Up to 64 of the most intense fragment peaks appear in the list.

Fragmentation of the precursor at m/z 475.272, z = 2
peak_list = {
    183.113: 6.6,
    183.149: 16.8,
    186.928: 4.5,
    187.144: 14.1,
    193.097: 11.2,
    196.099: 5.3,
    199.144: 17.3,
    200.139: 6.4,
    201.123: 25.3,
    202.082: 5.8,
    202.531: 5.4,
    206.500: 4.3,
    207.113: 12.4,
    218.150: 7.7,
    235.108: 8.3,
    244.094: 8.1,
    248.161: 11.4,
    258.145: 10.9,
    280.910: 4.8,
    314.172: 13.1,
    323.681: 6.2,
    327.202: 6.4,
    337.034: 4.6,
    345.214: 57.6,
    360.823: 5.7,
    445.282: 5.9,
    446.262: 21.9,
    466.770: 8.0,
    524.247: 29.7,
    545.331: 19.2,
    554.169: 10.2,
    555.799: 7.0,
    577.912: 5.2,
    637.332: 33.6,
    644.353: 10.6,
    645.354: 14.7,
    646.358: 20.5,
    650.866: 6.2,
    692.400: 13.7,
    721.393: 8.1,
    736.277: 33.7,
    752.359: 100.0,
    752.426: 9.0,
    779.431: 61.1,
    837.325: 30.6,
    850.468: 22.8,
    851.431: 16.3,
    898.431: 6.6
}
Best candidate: VASFVTPTK
Match confidence: very strong
Matched intensity: 29%
Cleavages seen: 7 of 8
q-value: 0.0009
From protein: GTPase-activating protein GYP1 (GYP1, Q08484)
Organism: Saccharomyces cerevisiae
Precursor neutral mass: 948.529 Da
Residues the ladder does not order: T8-K9
Peak annotations:
- 779.431: y7
- 345.214: y3
- 850.468: y8
- 446.262: y4
- 545.331: y5
- 692.400: y6
- 248.161: y2
- 258.145: b3
- 327.202: y3-H2O

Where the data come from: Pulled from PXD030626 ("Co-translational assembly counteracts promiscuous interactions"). The sample originates from Saccharomyces cerevisiae. Sample details: material: affinity pull-down eluate. Digest: trypsin. The data come from Orbitrap Fusion Lumos. Charge deconvolution was applied to those fragments whose charge was readable.